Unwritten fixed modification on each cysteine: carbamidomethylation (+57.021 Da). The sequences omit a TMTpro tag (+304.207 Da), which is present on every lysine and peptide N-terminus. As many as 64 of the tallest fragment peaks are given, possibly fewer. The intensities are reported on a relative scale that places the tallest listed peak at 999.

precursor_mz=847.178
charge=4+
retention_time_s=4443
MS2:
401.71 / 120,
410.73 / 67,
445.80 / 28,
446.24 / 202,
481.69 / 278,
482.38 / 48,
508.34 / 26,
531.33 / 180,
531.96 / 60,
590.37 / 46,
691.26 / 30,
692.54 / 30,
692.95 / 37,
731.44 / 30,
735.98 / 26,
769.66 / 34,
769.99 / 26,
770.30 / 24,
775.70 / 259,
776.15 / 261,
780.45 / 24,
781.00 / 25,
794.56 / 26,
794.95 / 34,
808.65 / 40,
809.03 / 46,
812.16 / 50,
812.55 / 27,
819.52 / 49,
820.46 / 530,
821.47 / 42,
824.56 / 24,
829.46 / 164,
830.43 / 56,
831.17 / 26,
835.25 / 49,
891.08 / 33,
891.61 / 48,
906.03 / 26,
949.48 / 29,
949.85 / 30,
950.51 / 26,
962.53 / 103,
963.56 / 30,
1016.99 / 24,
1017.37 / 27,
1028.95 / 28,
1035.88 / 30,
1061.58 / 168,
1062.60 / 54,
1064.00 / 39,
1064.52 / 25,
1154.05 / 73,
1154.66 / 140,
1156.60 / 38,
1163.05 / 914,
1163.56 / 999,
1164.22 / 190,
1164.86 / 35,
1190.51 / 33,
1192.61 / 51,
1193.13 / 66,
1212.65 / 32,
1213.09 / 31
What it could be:
* AVDTEAAVPTGTASNYFGNRDDLLTQAGAR	0.90
Elemental formula: C138[13C]7H230N40[15N]2O51
Theoretical neutral mass: 3384.6871 Da
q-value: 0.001
Species: Streptomyces formicae
Fragment ions: 446.24 -> b6 2+; 481.69 -> b7 2+; 531.33 -> b8 2+; 590.37 -> b3; 776.15 -> y22 3+; 820.46 -> b5; 821.47 -> b5 iso1; 829.46 -> y8; 830.43 -> y8 iso1; 891.61 -> b6; 906.03 -> y16 2+; 949.48 -> y17 2+; 962.53 -> b7; 963.56 -> b7 iso1; 1061.58 -> b8; 1062.60 -> b8 iso1; 1064.00 -> y20 2+; 1163.56 -> y22 2+

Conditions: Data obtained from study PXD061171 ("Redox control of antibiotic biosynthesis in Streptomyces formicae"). Organism: Streptomyces formicae. Conditions of this sample: material: whole-cell biomass; medium: SFM agar; time: 5 days growth. Cleavage enzyme: trypsin. Setup: Orbitrap Eclipse, CID. Fragment masses are of low resolution, good to about 0.5 m/z.